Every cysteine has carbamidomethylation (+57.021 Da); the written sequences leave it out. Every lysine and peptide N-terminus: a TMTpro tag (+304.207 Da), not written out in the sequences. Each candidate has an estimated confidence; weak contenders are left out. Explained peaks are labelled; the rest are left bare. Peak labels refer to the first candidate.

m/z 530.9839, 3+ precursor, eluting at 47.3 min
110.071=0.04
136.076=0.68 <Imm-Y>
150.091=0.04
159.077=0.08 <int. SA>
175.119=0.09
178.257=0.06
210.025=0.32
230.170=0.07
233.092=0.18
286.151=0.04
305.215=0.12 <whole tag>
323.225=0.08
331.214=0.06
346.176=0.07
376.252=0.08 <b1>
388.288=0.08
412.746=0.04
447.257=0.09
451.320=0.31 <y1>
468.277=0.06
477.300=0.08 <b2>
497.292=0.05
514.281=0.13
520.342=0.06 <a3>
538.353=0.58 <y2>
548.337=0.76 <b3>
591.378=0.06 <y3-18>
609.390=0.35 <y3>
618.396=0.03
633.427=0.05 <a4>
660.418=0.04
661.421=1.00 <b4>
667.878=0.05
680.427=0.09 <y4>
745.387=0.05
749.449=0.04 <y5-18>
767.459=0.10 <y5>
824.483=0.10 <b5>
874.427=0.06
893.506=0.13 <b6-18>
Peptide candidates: {"ATALYSAASK": "99%"}
Calculated monoisotopic mass: 1589.9274 Da | Precursor error: +1.5 ppm | Intensity explained: 73% | Species: Mus musculus | Termini: one end was not made by the enzyme | Order not fixed by the main ion series: none

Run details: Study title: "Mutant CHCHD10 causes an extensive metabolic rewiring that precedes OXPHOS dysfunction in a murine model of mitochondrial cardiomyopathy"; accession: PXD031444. Species sampled: Mus musculus. The study asks how mutant CHCHD10 drives metabolic rewiring and the mitochondrial integrated stress response in the heart before bioenergetic failure. Heart tissue from CHCHD10 knock-in mutant mice and wild-type controls was profiled by proteomics. Digested with trypsin. Peptides were fragmented with HCD and the spectra were recorded on Orbitrap Fusion Lumos.